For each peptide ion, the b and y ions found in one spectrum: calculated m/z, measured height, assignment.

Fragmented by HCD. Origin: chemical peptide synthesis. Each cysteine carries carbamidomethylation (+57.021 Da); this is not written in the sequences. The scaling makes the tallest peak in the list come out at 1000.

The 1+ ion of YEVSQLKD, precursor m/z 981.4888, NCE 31
262.140 = 330 "y2"
293.113 = 1000 "b2"
375.224 = 190 "y3"
392.182 = 520 "b3"
479.214 = 150 "b4"
503.282 = 90 "y4"
590.314 = 260 "y5"
607.272 = 210 "b5"
689.383 = 220 "y6"
720.356 = 140 "b6"

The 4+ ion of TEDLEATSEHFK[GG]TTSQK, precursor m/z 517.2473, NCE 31
147.113 = 270 "y1"
231.098 = 360 "b2"
275.171 = 60 "y2"
346.124 = 590 "b3"
362.203 = 100 "y3"
459.209 = 260 "b4"
463.251 = 120 "y4"
469.900 = 70 "y11(3+)"
545.786 = 300 "y8(2+)"
564.299 = 210 "y5"
588.251 = 210 "b5"
610.307 = 130 "y9(2+)"
653.823 = 1000 "y10(2+)"
659.288 = 90 "b6"
704.347 = 920 "y11(2+)"
739.865 = 600 "y12(2+)"
804.387 = 190 "y13(2+)"
806.437 = 130 "y6"
953.505 = 180 "y7"

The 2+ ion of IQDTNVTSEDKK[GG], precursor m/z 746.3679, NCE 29
242.150 = 530 "b2"
261.156 = 180 "y1"
357.177 = 290 "b3"
389.251 = 180 "y2"
458.225 = 130 "b4"
504.278 = 160 "y3"
633.320 = 140 "y4"
671.336 = 170 "b6"
689.826 = 110 "y11(2+)"
720.352 = 460 "y5"
821.400 = 1000 "y6"
920.468 = 390 "y7"
1034.511 = 220 "y8"
1135.559 = 320 "y9"
1250.586 = 650 "y10"